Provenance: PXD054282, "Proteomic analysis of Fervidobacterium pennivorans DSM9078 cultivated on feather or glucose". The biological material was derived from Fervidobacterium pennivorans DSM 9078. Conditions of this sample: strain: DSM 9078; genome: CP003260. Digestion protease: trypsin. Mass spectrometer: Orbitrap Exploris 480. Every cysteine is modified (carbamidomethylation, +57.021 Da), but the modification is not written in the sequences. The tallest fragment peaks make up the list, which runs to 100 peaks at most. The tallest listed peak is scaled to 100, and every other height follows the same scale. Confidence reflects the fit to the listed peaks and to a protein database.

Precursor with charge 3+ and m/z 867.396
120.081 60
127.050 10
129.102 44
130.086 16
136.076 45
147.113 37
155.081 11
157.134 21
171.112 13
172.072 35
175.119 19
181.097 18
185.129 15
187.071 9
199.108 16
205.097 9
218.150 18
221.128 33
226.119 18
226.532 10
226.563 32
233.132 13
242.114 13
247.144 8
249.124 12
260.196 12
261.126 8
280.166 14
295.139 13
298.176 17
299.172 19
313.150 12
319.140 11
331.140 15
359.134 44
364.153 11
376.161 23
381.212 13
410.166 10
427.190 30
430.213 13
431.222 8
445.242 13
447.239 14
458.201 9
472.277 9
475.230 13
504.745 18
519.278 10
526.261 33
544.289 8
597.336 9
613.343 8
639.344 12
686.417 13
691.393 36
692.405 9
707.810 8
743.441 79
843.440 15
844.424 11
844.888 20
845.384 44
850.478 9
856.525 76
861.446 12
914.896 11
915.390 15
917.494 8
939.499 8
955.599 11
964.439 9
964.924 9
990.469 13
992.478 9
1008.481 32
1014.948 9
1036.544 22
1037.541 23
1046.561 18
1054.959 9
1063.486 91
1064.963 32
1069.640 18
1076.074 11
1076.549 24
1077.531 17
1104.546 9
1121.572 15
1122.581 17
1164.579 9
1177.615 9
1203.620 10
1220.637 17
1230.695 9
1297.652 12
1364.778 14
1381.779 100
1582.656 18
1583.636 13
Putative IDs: {"GNFGVPTVFVSMMRDNGSCYYAK": "99%"}
PTMs: only the fixed ones; Intensity explained: 30%; Protein: Fervidolysin (fls, Q93LQ6); Location: 487-509; Species: Fervidobacterium pennivorans; Observed mass: 2599.166 Da; Order not fixed by the main ion series: G1-N2, F9-V10, S11-Y20
Peak labels: 1063.486 [y18^2+], 120.081 [imm(F)], 136.076 [imm(Y)], 129.102 [y1-18], 359.134 [b4-17], 147.113 [y1], 172.072 [b2], 376.161 [b4], 1582.656 [y13], 218.150 [y2], 298.176 [VPT internal], 130.086 [y1-17], 915.390 [y15^2+ 13C], 280.166 [VPT-18 internal], 447.239 [a5], 381.212 [y3], 475.230 [b5], 445.242 [PTVF internal], 914.896 [y15^2+], 319.140 [b3], 1054.959 [y18-17^2+], 458.201 [b5-17], 1014.948 [y17^2+], 964.439 [y16^2+]
Apparently also in the isolation window: ALNGGFTTVM[Oxidation]IVPGSANVIGGQGAIIK, 3+, precursor 867.81. Ions: 185.129 [b2], 260.196 [y2], 299.172 [b3], 686.417 [y7], 743.441 [y8], 856.525 [y9], 861.446 [b9], 955.599 [y10], 1008.481 [b10], 1069.640 [y11], 1121.572 [b11], 1220.637 [b12], 1381.779 [y15]